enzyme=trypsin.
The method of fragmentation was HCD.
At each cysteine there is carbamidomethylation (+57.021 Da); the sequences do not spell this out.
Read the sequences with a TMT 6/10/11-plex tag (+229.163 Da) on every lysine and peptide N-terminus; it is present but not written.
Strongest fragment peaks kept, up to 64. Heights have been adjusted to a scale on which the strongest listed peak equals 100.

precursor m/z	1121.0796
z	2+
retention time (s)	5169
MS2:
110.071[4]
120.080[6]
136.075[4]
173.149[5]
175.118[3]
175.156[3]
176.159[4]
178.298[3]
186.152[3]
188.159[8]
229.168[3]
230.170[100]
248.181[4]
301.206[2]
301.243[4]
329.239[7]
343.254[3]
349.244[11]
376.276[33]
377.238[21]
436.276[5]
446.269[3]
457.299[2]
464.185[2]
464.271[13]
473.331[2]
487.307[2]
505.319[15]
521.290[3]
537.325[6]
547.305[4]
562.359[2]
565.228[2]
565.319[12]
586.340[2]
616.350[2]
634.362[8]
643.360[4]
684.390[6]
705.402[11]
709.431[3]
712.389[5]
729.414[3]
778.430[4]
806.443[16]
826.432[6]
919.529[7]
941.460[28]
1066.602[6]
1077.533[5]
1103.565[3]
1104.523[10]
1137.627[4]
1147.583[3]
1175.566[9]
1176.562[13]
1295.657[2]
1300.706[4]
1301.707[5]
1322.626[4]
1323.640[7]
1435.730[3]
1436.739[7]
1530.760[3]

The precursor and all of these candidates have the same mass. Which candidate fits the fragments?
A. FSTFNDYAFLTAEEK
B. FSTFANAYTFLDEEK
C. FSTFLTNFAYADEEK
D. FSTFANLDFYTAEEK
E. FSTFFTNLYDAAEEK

FSTFNDYAFLTAEEK (A). Matched b and y fragment ions: 19 for A, 7 for B, 7 for C, 10 for D and 8 for E.

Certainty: very strong, 99%
Ions assigned: 230.17 is tag ion, 376.28 is y1, 941.46 is b6, 377.24 is b1, 806.44 is y5, 505.32 is y2, 464.27 is b2, 1176.56 is b8 M+1, 565.32 is b3, 705.40 is y4, 349.24 is a1, 1104.52 is b7, 1175.57 is b8, 634.36 is y3, 919.53 is y6, 537.33 is a3, 826.43 is b5, 684.39 is a4, 120.08 is immonium F, 1066.60 is y7, 712.39 is b4, 436.28 is a2, 1301.71 is y9 M+1, 1137.63 is y8, 1300.71 is y9, 1322.63 is b9, 136.08 is immonium Y, 547.31 is b3-H2O, 1435.73 is b10, 487.31 is y2-H2O, 616.35 is y3-H2O